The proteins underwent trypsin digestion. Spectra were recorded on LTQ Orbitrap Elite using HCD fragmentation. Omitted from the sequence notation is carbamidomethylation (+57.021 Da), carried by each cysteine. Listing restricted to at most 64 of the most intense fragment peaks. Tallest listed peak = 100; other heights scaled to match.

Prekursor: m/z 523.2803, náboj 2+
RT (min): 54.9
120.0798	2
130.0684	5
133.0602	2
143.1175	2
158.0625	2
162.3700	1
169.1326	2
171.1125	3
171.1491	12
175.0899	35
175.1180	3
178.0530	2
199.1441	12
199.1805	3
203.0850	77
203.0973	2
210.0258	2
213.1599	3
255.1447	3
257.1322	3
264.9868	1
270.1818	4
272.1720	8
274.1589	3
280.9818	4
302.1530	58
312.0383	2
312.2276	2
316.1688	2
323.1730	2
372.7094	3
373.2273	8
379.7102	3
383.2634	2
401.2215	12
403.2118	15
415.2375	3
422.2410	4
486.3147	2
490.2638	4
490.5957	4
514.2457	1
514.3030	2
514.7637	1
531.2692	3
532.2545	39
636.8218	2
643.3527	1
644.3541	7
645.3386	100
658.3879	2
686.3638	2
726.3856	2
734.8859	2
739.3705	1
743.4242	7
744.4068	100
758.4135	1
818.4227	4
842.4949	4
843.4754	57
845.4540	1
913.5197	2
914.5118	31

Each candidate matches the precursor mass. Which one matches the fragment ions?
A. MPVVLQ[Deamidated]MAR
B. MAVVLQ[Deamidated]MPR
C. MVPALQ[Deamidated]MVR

B. How many b and y ions does each candidate match? 2 for A, 16 for B and 2 for C.

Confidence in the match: near certain, 99%
Annotation: y1 = 175.1180, y2 = 272.1720, y3 = 403.2118, y4 = 532.2545, y5 = 645.3386, y5^2 = 323.1730, y6 = 744.4068, y6^2 = 372.7094, y7 = 843.4754, y7^2 = 422.2410, y8 = 914.5118, b2 = 203.0850, b3 = 302.1530, b4 = 401.2215, b5 = 514.3030, b6 = 643.3527, y2-17 = 255.1447, y4-18 = 514.2457, a2 = 175.0899, a3 = 274.1589, a4 = 373.2273, precursor-17^2 = 514.7637, internal AV-28 = 143.1175, internal AV = 171.1125, internal VV-28 = 171.1491, internal VV = 199.1441, internal VL = 213.1599, internal AVV = 270.1818, internal VVL = 312.2276, internal AVVL = 383.2634